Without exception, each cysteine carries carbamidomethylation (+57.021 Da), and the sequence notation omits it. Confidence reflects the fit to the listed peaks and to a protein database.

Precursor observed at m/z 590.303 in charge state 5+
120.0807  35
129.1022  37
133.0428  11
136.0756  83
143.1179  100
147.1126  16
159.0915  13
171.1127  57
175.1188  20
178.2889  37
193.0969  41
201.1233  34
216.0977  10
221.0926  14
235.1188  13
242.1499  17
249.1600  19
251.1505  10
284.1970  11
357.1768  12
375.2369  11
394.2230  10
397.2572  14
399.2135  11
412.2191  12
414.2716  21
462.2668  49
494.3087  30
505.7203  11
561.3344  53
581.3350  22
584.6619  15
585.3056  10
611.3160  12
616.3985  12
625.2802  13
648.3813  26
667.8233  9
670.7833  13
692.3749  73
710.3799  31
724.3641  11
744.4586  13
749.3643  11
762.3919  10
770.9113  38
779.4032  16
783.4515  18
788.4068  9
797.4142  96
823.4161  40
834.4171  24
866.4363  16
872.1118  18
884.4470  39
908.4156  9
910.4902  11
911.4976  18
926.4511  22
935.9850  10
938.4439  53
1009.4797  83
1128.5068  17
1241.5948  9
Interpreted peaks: y1-H2O at 129.10, immonium C(cam) at 133.04, immonium Y at 136.08, a2 at 143.12, y1 at 147.11, b2 at 171.11, int. GY-CO at 193.10, int. GY at 221.09, int. PH at 235.12, int. HL at 251.15, y3 at 397.26, y7++ at 399.21, y4 at 494.31, y5 at 581.34, int. PDREL at 611.32, y6-H2O at 692.37, y6 at 710.38, y7-H2O at 779.40, y14-H2O++ at 788.41, y7 at 797.41, y21+++ at 834.42, y8-H2O at 866.44, y22+++ at 872.11, y8 at 884.45, b15++ at 926.45, b10 at 1241.59
Putative peptide: LGYLDLCKDYLPDRELVSSESPHLK
Conf.: very high, 99%
Modified residues: only the fixed ones | Molecular formula: C131H207N33O42S | Intensity explained: 50% | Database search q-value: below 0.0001 | Protein: Protein phosphatase Slingshot homolog 2 (Ssh2, Q5SW75) | Protein positions: 1263-1287

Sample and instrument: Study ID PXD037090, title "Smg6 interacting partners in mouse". Sample: Mus musculus. Sample details: material: chromatoid body from testis; genotype: control (Smg6 floxed, Ngn3-Cre negative); extract: DDX4 immunoprecipitation (chromatoid body isolation). Enzymatic digestion was performed using trypsin. Instrument: LTQ Orbitrap Elite, HCD.